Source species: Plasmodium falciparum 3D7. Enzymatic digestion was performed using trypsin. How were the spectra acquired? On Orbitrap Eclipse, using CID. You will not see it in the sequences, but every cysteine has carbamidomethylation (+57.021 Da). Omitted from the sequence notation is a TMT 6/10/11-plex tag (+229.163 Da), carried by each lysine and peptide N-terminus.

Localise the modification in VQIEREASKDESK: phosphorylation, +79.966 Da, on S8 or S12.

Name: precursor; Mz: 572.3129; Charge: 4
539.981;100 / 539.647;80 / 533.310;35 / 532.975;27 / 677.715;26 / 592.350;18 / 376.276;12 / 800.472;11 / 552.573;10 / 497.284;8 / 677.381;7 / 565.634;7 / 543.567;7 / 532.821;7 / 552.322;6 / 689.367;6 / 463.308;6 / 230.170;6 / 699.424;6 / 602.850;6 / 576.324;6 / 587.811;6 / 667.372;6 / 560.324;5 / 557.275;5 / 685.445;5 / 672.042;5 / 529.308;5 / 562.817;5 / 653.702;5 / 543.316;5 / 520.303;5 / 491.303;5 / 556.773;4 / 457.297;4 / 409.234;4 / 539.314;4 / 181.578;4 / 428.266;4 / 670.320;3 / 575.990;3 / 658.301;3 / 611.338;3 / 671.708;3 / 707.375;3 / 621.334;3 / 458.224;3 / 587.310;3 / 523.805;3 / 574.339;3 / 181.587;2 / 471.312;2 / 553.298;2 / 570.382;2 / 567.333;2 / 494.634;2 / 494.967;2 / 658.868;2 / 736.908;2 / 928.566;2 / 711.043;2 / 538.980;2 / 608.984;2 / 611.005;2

Fits S8, not S12: y5++ at 532.821, b10+++ at 565.634 and y3 at 592.350. The modified residue is S8: VQIEREAS[Phospho]KDESK.

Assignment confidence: confident, 99%
Annotation: {"whole tag": 230.170, "y1": 376.276, "b5++": 428.266, "b2": 457.297, "y2": 463.308, "y5++": 532.821, "b8-H3PO4++": 562.817, "b10+++": 565.634, "y6-H3PO4++": 567.333, "b3": 570.382, "y3-H2O": 574.339, "y3": 592.350, "y7-H3PO4++": 602.850, "y8-H3PO4++": 667.372, "y4-H2O": 689.367, "b4": 699.424, "y4": 707.375}